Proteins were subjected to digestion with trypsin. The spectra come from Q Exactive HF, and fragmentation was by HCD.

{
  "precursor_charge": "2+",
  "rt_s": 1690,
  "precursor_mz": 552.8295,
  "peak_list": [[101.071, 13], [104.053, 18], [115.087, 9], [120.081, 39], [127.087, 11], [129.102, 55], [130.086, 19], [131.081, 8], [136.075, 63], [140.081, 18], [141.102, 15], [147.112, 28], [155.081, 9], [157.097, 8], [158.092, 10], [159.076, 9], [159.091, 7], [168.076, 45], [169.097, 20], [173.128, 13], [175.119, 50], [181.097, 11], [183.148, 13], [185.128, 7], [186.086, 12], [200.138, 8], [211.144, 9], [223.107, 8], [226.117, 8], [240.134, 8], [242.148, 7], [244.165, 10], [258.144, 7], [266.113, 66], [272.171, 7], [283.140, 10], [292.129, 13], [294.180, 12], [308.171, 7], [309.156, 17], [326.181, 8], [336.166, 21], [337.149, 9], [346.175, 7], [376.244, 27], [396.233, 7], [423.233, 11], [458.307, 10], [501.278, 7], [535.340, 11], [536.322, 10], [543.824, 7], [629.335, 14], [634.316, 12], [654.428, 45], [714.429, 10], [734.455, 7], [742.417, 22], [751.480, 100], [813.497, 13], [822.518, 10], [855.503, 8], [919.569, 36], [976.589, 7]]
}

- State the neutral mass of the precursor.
  1103.644 Da, calculated as (m/z − 1.00728) × 2.

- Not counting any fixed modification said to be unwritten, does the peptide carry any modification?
  No, none to report.

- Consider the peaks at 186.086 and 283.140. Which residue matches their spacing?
  Here the gap is 97.054, a match for proline (P) with its residue mass of 97.053.

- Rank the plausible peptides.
  QGPAPPVVLAR 99%

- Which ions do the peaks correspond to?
  101.071 a1
127.087 int. GP-CO
141.102 int. PA-CO
155.081 int. GP
158.092 a2
168.076 b2-H2O
169.097 int. PA
175.119 y1
185.128 int. LA
186.086 b2
226.117 int. GPA
266.113 b3-NH3
283.140 b3
294.180 int. PPV
336.166 b4-H2O
337.149 b4-NH3
376.244 y7++
458.307 y4
543.824 precursor-H2O++
629.335 b7-H2O
654.428 y6
734.455 y7-NH3
751.480 y7
822.518 y8
919.569 y9
976.589 y10

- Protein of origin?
  Uncharacterized protein (PCOR1329_LOCUS13611, A0ABN9QVV1, Prorocentrum cordatum), residues 55 to 65.

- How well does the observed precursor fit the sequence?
  A theoretical m/z of 552.8298 puts the error at -0.6 ppm.

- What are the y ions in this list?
  y1, y4, y6, y7, y8, y9 and y10.

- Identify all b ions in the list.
  b2 and b3.